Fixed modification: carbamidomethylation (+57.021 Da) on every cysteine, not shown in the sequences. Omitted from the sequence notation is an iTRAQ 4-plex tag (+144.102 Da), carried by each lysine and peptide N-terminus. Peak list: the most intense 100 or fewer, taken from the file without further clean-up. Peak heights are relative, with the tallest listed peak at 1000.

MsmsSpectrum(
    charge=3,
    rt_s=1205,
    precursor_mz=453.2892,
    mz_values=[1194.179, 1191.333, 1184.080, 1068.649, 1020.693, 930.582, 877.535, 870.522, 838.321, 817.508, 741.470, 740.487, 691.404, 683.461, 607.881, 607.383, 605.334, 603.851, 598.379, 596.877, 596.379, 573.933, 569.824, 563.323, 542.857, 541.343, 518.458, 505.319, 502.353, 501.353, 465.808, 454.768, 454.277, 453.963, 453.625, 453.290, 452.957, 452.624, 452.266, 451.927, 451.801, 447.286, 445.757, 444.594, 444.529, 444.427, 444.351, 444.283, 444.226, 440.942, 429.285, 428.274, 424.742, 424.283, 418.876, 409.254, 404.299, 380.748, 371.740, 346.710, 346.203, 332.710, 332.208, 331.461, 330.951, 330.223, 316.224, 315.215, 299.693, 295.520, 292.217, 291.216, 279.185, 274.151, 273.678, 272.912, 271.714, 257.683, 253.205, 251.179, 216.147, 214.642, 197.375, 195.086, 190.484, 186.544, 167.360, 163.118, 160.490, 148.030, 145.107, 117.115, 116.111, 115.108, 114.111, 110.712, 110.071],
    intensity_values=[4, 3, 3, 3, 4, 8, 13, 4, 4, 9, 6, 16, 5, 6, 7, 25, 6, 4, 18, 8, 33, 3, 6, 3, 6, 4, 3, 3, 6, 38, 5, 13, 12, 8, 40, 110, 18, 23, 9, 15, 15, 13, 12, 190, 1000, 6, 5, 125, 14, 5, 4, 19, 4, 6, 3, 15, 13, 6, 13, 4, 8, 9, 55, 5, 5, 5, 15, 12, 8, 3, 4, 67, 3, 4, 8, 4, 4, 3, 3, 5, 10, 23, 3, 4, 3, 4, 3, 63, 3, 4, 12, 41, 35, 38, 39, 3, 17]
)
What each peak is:
291.216,y1
428.274,y2
214.642,y2^2
598.379,y4
299.693,y4^2
542.857,y7^2
274.151,b1
273.678,b2^2
330.223,b3^2
380.748,b4^2
817.508,b5
409.254,b5^2
930.582,b6
371.740,b4-H2O^2
447.286,parent-H2O^3
453.290,parent^3
110.071,H immonium
114.111,reporter
115.108,reporter
116.111,reporter
117.115,reporter
292.217,y1+i
453.625,parent^3+i
453.963,parent^3+2i
Best match: EKLTGLHK [90%]
Modifications: only the fixed ones
Calculated mass: 1356.8455 Da
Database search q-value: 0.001
From protein: Spectrin beta chain, non-erythrocytic 1 (SPTBN1, Q01082)
Residues: 1353-1360

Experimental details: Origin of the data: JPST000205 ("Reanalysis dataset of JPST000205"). The sample was sourced from Homo sapiens. Sample conditions: strain: HCT116; material: cells; health: colorectal cancer; itraq mix: metastatic clone (116, 117) vs non-metastatic parent clone (114, 115). The proteins were cleaved with trypsin. Instrument of acquisition: LTQ Orbitrap Velos.